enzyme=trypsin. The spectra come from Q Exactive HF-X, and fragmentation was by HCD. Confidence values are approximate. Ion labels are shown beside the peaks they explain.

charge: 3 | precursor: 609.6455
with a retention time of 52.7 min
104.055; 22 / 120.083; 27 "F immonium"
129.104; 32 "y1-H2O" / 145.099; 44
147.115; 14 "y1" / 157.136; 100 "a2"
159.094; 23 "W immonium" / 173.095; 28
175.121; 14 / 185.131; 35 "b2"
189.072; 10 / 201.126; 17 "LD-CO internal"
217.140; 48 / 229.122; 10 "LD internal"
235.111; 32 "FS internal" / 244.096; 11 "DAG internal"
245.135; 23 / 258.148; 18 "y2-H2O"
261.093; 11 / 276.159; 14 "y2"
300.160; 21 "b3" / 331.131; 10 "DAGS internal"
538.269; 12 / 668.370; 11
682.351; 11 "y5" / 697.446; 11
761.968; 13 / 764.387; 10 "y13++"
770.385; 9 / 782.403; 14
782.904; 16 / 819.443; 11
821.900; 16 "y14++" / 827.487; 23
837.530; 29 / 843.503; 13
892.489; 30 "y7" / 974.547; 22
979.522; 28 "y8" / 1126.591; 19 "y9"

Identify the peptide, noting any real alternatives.
ALDAGSWFSPIYKDEK
ID confidence: 99%
Other contenders: none found

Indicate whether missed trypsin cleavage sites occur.
It contains 1, located after K13.